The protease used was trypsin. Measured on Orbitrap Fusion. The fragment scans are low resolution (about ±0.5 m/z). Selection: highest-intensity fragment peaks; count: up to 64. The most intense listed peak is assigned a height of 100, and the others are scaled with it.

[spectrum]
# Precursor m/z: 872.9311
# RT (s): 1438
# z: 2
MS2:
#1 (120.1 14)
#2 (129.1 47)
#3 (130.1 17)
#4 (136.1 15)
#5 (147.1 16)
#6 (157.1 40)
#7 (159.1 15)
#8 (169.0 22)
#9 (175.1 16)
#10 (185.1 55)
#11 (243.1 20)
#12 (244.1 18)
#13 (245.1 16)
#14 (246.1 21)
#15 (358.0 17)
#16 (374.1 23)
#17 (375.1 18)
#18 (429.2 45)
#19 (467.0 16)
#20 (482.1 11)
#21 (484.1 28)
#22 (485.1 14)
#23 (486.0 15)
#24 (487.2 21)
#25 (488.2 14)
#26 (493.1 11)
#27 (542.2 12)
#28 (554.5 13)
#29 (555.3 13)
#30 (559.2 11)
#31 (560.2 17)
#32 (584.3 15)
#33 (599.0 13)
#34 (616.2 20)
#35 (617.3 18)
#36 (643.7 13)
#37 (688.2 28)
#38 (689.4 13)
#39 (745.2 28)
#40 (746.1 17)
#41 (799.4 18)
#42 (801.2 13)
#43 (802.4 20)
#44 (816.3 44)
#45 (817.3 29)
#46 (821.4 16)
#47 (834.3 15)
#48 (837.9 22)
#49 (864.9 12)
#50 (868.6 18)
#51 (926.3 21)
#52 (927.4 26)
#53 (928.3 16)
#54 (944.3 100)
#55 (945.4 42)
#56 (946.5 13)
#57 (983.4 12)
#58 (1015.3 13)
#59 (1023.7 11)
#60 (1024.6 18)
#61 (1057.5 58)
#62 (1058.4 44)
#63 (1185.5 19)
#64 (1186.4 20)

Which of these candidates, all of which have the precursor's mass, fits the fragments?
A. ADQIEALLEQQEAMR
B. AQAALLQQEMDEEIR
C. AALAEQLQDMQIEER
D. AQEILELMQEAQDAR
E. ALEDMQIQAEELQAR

E; ALEDMQIQAEELQAR. The counts of b and y ions that match are 4 for A, 2 for B, 4 for C, 9 for D and 16 for E.

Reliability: 0.99
Ions assigned:
944.3,y8
1057.5,y9
185.1,b2
429.2,b4
1058.4,y9 isotope
816.3,y7
945.4,y8 isotope
157.1,a2
817.3,y7 isotope
745.2,y6
688.2,b6
927.4,y8-17
374.1,y3
487.2,y4
246.1,y2
616.2,y5
1185.5,y10
560.2,b5
746.1,y6 isotope
175.1,y1
928.3,y8-17 isotope
801.2,b7
689.4,b6 isotope
542.2,b5-18
983.4,b9-17